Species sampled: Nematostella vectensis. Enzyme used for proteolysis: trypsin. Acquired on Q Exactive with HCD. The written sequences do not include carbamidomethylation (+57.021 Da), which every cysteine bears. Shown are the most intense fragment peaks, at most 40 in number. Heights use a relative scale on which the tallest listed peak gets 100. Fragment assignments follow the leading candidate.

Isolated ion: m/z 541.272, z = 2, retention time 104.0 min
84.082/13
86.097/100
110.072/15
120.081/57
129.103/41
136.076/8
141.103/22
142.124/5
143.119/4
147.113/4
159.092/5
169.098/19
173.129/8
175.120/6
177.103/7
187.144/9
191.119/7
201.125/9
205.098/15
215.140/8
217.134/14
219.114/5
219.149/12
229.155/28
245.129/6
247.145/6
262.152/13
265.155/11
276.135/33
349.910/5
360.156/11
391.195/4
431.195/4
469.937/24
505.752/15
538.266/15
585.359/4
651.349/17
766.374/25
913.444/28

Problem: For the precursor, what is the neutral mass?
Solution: The value is 1080.529 Da, the product of (m/z − 1.00728) and 2.

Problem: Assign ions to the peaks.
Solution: 86.10 is Imm-L/I, 120.08 is Imm-F, 141.10 is a2, 169.10 is b2, 175.12 is y1, 217.13 is internal-PF-CO, 245.13 is internal-PF, 262.15 is y2, 360.16 is internal-PFD, 391.20 is y3, 431.20 is b4, 505.75 is y8++, 538.27 is y4, 651.35 is y5, 766.37 is y6, 913.44 is y7

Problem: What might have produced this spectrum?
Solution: APFDLFESR
Confidence: near certain, 99%
Other possibilities: none found